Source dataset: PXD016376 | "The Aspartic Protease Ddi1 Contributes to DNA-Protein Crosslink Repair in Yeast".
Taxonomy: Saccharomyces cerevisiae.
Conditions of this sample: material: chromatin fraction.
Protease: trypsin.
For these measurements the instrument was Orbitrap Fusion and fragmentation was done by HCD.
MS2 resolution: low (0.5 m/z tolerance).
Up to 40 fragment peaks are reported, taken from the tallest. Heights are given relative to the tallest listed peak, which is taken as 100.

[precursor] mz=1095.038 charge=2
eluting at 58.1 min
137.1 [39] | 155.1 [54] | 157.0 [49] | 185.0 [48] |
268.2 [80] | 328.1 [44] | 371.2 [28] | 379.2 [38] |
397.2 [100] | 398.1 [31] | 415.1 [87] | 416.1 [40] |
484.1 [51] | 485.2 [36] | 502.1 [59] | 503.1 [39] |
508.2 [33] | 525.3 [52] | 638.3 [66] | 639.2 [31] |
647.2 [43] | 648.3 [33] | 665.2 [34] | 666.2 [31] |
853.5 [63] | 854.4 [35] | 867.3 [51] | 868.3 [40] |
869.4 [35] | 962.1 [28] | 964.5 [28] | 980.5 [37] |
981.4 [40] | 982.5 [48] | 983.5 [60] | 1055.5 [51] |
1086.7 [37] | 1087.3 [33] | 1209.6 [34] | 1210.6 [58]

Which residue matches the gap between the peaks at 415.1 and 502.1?
Gap: 87.0 | Match: serine (S) | Residue mass: 87.0

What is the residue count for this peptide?
Number of residues: 20.

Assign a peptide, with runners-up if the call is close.
SPTESYSDIGGLESQIQEIK(+8.01)
Reliability: confident, 99%

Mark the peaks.
y1-H2O: 137.1
y1: 155.1
a2: 157.0
b2: 185.0
y2: 268.2
y3: 397.2
y3 isotope: 398.1
b4: 415.1
b5-H2O: 484.1
b5: 502.1
y4: 525.3
y5: 638.3
y5 isotope: 639.2
b6-H2O: 647.2
b6: 665.2
y7: 853.5
y7 isotope: 854.4
b8: 867.3
y8-H2O: 964.5
b9: 980.5
y8: 982.5
y11: 1209.6

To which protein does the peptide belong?
26S proteasome regulatory subunit 4 homolog (RPT2, P40327), residues 176 to 195.